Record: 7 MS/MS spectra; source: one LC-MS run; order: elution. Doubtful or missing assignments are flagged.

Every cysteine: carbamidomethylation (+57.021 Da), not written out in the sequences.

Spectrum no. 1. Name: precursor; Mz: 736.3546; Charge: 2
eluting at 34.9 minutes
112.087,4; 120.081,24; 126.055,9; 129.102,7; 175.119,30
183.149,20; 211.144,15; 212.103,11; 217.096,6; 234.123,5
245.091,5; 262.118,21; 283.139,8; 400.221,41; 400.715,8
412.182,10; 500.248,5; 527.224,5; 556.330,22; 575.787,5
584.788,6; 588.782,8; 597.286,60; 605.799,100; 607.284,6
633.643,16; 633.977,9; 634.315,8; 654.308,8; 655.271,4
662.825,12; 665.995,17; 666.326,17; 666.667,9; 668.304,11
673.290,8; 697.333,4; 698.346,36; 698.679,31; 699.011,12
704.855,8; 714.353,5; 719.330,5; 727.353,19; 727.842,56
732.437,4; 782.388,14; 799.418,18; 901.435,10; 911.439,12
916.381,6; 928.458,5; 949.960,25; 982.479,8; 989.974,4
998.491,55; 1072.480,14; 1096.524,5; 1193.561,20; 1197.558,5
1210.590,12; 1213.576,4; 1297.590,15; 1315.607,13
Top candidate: FNPNAEGGERPQR (99%)
Modifications: none; Elemental formula: C61H94N22O21; Cleavages seen: 8 of 12; Neutral mass: 1470.695 Da
Identified fragments: 605.799 y11 2+ | 597.286 y11-NH3 2+ | 727.842 prec-NH3 2+ | 175.119 y1 | 120.081 imm F | 556.330 y4 | 262.118 b2 | 1193.561 y11-NH3 | 727.353 prec-H2O 2+ | 799.418 y7 | 1297.590 b12 | 1072.480 b10 | 782.388 y7-NH3 | 662.825 y12 2+ | 911.439 y8-NH3 | 1210.590 y11 | 212.103 NP internal | 412.182 PNAE internal | 654.308 y12-NH3 2+ | 283.139 PNA internal | 673.290 b6 | 916.381 b9 | 245.091 b2-NH3 | 500.248 y9 2+ | 527.224 b5-NH3 | 234.123 a2 | 928.458 y8 | 112.087 imm R-NH3

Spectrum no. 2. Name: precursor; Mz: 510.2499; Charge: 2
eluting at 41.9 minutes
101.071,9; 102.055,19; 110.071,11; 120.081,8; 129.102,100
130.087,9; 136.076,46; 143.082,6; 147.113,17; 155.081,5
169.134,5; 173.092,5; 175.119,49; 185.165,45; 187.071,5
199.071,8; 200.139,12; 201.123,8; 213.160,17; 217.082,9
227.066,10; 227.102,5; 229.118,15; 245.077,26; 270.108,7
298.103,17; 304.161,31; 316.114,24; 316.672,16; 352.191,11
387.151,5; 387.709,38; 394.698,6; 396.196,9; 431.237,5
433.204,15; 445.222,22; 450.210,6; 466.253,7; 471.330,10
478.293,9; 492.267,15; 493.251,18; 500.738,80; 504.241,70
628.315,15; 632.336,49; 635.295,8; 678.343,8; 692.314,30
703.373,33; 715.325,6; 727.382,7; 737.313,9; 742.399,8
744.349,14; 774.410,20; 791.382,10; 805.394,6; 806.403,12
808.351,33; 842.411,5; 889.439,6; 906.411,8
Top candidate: LDVGGM[Oxidation]GQAR (90%)
Modifications: oxidation on M6; Elemental formula: C40H70N14O15S; Cleavages seen: 6 of 9; Neutral mass: 1018.485 Da
Identified fragments: 175.119 y1 | 692.314 y7 | 229.118 b2 | 628.315 y7-CH4SO | 791.382 y8 | 396.196 y8 2+ | 101.071 imm Q | 906.411 y9 | 201.123 a2 | 635.295 y6 | 727.382 y8-CH4SO | 431.237 y4 | 842.411 y9-CH4SO

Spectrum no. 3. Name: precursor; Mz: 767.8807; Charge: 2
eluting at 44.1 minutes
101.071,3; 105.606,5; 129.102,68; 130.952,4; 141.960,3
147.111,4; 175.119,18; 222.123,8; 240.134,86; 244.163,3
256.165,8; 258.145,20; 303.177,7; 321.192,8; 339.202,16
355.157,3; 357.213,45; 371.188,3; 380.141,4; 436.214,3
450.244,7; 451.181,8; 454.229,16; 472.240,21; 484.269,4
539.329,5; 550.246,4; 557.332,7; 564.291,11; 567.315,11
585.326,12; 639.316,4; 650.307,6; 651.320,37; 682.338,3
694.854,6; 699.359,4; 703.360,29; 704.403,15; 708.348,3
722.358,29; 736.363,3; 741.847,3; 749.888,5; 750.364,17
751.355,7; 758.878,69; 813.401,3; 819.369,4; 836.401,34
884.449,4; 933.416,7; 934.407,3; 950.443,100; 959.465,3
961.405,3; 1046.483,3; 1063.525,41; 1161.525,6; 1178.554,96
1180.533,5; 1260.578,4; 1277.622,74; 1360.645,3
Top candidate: EKVDINNASNFQR (99%)
Modifications: none; Elemental formula: C64H103N21O23; Cleavages seen: 12 of 12; Neutral mass: 1533.747 Da
Identified fragments: 950.443 y8 | 1178.554 y10 | 240.134 b2-H2O | 1277.622 y11 | 758.878 prec-H2O 2+ | 357.213 b3 | 1063.525 y9 | 651.320 y5 | 836.401 y7 | 722.358 y6 | 703.360 y12 2+ | 472.240 b4 | 258.145 b2 | 175.119 y1 | 454.229 b4-H2O | 339.202 b3-H2O | 585.326 b5 | 564.291 y4 | 567.315 b5-H2O | 450.244 y3 | 303.177 y2 | 557.332 a5 | 933.416 y8-NH3 | 1161.525 y10-NH3 | 694.854 y12-NH3 2+ | 639.316 y11 2+ | 884.449 b8 | 819.369 y7-NH3 | 682.338 b6-NH3 | 101.071 imm Q | 1360.645 b12

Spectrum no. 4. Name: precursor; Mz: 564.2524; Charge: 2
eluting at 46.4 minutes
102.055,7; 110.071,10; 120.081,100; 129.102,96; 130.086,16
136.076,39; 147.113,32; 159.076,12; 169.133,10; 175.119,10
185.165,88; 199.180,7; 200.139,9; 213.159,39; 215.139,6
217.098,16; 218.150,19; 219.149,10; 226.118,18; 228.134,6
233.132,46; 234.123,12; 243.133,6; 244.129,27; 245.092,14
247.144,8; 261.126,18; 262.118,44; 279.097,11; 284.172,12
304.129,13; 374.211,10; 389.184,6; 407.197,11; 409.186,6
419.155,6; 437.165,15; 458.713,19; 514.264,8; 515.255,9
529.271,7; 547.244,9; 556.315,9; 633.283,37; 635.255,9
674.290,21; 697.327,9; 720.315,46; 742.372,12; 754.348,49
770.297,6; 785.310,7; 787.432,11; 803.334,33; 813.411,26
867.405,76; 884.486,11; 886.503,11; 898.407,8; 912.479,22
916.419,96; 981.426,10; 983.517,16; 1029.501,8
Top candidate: FVVM[Oxidation]AGCDGR (60%); alternatively other (40%)
Neutral mass: 1126.490 Da
Identified fragments: 120.081 imm F | 219.149 a2 | 175.119 y1 | 635.255 y6 | 247.144 b2
Another precursor seems to contribute: FNFSGGDQEK, charge 2, m/z 564.75; its peaks: 147.113 y1 | 262.118 b2 | 409.186 b3 | 633.283 y6 | 720.315 y7 | 981.426 y9

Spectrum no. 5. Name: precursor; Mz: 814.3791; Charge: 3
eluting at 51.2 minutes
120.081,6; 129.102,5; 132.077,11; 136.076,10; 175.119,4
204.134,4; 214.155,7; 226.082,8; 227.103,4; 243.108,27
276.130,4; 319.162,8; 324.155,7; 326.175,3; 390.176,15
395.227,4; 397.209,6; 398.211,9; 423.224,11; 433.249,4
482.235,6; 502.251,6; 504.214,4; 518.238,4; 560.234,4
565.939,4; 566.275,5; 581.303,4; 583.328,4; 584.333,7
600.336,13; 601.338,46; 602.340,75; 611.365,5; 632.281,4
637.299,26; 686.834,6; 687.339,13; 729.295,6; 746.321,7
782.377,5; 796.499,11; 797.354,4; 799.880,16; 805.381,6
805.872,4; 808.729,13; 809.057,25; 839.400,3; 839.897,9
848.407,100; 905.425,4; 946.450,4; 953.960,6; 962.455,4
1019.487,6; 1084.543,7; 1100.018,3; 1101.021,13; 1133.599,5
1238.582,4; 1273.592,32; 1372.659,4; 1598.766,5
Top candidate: NQFQNNPPEVPTENNHVGSYR (99%)
Modifications: none; Elemental formula: C104H153N33O36; Cleavages seen: 12 of 20; Neutral mass: 2440.115 Da
Identified fragments: 848.407 y15 2+ | 1273.592 y11 | 243.108 b2 | 637.299 y11 2+ | 799.880 y14 2+ | 390.176 b3 | 423.224 PPEV internal | 136.076 imm Y | 839.897 y15-NH3 2+ | 226.082 b2-NH3 | 746.321 b6 | 324.155 PPE internal | 482.235 y4 | 729.295 b6-NH3 | 120.081 imm F | 686.834 y12 2+ | 1598.766 y14 | 905.425 y16 2+ | 632.281 b5 | 581.303 y5 | 227.103 PE internal | 962.455 y17 2+ | 518.238 b4 | 175.119 y1 | 1372.659 y12 | 946.450 y8 | 1100.018 y19 2+ | 839.400 y15-H2O 2+

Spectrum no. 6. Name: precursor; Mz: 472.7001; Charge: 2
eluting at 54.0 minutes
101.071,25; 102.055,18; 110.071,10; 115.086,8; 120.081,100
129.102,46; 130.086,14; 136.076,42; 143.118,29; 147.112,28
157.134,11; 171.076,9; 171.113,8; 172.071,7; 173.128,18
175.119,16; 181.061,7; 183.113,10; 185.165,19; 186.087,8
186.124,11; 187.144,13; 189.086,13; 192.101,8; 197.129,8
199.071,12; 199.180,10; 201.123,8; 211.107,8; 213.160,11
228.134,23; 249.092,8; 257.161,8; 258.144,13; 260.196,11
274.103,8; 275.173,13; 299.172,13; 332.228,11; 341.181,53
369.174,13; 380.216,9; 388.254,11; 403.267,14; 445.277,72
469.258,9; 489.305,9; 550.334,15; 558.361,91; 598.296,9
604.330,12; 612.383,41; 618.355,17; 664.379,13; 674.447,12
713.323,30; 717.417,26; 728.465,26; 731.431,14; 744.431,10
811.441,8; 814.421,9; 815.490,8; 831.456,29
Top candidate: ACDEFFR (90%)
Modifications: only the fixed ones; Elemental formula: C41H57N11O13S; Cleavages seen: 4 of 6; Neutral mass: 943.386 Da
Identified fragments: 120.081 imm F | 713.323 y5 | 102.055 imm E | 175.119 y1 | 598.296 y4 | 469.258 y3
Another precursor seems to contribute: M[Oxidation]TIDQFNFAGKK, charge 3, m/z 472.57; its peaks: 147.112 y1 | 249.092 b2 | 332.228 y3 | 403.267 y4 | 550.334 y5 | 664.379 y6 | 811.441 y7

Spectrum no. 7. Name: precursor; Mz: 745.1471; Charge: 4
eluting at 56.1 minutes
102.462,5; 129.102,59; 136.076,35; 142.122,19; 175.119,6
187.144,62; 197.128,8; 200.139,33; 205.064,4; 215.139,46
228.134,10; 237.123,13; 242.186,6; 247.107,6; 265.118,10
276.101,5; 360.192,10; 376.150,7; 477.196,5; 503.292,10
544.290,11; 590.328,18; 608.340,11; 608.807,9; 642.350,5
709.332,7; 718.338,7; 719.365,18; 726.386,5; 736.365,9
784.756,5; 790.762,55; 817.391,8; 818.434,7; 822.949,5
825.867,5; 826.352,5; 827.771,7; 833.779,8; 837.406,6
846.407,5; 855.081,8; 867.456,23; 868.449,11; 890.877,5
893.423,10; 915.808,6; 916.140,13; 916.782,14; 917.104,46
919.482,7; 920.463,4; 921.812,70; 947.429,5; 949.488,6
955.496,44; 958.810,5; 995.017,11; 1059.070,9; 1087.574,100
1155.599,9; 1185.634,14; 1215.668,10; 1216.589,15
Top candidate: ITYTEPGVKGDTATNTLKPATVESGATVR (90%)
Modifications: none; Elemental formula: C128H213N35O46; Cleavages seen: 17 of 28; Neutral mass: 2976.559 Da
Identified fragments: 1087.574 y11 | 921.812 y27 3+ | 187.144 a2 | 790.762 y24 3+ | 215.139 b2 | 955.496 y28 3+ | 136.076 imm Y | 867.456 y26 3+ | 719.365 y7 | 590.328 y6 | 1185.634 y24 2+ | 237.123 TY-CO internal | 608.340 y12 2+ | 995.017 y20 2+ | 868.449 b26 3+ | 544.290 y11 2+ | 265.118 TY internal | 360.192 y7 2+ | 503.292 y5 | 1215.668 y12 | 1059.070 y21 2+ | 833.779 y25 3+ | 197.128 b2-H2O | 919.482 y9 | 818.434 y8 | 247.107 TY-H2O internal | 242.186 LK internal | 175.119 y1 | 822.949 y16 2+

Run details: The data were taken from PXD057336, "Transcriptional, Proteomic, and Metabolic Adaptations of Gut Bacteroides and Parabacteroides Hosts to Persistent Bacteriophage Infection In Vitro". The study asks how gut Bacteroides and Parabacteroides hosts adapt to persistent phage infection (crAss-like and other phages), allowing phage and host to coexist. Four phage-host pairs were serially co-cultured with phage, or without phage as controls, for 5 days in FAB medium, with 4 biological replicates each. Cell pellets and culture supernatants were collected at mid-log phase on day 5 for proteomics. The protein sample was treated with trypsin for digestion. MS2 spectra: HCD, acquired on Orbitrap Exploris 480.